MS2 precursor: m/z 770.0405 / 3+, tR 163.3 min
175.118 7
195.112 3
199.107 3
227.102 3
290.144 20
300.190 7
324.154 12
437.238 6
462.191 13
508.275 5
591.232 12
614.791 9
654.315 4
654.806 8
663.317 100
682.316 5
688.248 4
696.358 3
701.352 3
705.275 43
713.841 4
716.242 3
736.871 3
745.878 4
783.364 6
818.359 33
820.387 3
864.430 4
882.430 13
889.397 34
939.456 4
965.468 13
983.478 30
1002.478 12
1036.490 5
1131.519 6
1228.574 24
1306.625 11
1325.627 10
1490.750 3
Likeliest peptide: YKENFTVTPPEIALNEGDDR - confident, 99%
Modifications: none
Formula: C101H154N26O36
Calculated monoisotopic mass: 2307.1019 Da
Error: -1.0 ppm
Share of listed intensity explained: 94%
Backbone bonds with an ion: 14 of 19
Precursor neutral mass: 2307.100 Da
Order taken from the database: Y1-F5, G17-D18
Labelled peaks: y1 = 175.118 | y2 = 290.144 | y4 = 462.191 | y5 = 591.232 | y6 = 705.275 | y7 = 818.359 | y8 = 889.397 | y9 = 1002.478 | y10 = 1131.519 | y11 = 1228.574 | y11^2+ = 614.791 | y12 = 1325.627 | y12^2+ = 663.317 | y13^2+ = 713.841 | b5 = 682.316 | b6 = 783.364 | b7 = 882.430 | b8 = 983.478 | b11 = 1306.625 | b13 = 1490.750 | b13^2+ = 745.878 | y6-NH3 = 688.248 | y12-H2O^2+ = 654.315 | y12-NH3^2+ = 654.806 | b8-H2O = 965.468 | b12-H2O^2+ = 701.352 | b13-H2O^2+ = 736.871 | internal-PP = 195.112 | internal-TP = 199.107 | internal-PE = 227.102 | internal-PPE = 324.154 | internal-PPEI = 437.238 | internal-PPEIA = 508.275

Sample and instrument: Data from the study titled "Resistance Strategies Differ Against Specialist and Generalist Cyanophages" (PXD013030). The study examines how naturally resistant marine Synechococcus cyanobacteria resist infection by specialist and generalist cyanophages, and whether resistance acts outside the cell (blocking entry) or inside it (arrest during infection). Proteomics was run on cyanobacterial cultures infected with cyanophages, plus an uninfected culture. Recorded for this sample: organism: Synechococcus; treatment: cyanophage infection. The protease here was trypsin. Tandem mass spectra were obtained on Q Exactive by means of HCD fragmentation.